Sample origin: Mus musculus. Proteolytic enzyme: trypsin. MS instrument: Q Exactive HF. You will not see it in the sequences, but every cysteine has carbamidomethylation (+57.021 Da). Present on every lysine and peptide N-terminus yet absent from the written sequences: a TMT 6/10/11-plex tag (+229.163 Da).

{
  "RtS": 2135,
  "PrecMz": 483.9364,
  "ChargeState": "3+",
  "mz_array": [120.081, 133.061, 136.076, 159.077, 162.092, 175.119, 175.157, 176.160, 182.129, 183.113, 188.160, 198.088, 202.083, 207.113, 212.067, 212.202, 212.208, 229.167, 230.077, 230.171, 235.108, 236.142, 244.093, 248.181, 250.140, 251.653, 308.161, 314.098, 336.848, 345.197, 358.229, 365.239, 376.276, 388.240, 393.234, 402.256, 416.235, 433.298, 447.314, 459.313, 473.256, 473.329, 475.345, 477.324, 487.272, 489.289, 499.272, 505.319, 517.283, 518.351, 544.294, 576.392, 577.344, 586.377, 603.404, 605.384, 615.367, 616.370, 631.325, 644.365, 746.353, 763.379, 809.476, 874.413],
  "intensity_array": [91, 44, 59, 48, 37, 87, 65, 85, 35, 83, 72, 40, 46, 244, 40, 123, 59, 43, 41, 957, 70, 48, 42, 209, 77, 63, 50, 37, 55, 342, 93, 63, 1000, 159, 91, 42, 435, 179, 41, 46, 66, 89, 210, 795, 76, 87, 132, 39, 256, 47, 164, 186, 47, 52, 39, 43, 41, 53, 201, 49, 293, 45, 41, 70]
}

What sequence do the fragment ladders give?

Taking the precursor at m/z 483.9364 with its charge of 3+, we get a neutral mass of 1448.787 Da.

For the y series, read from the C-terminus and start from water plus a proton (19.018):
y1 376.276: +357.258 = K(+229.16)
y2 477.324: +101.048 = T
y3 576.392: +99.068 = V
Step from the last y ion to MH+: 873.40 = unidentified residues

b series, read from the N-terminus, beginning at a proton (1.007):
b1 345.197: +344.190 = D with the terminal +229.16
b2 416.235: +71.038 = A
b3 517.283: +101.048 = T
b4 631.325: +114.042 = N
b5 746.353: +115.028 = D
b6 874.413: +128.060 = Q
Subtract the last b ion from the whole peptide (MH+, less water): 557.37 = unidentified residues

The peptide DATNDQVTK is the match, with a theoretical mass of 1448.788 Da.

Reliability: 0.99
Assignments: 376.276 [y1]; 477.324 [y2]; 576.392 [y3]; 345.197 [b1]; 416.235 [b2]; 517.283 [b3]; 631.325 [b4]; 746.353 [b5]; 874.413 [b6]; 459.313 [y2-H2O]; 499.272 [b3-H2O]; 388.240 [a2]; 489.289 [a3]; 202.083 [int ND-CO]; 230.077 [int ND]; 244.093 [int DQ]; 230.171 [intact tag]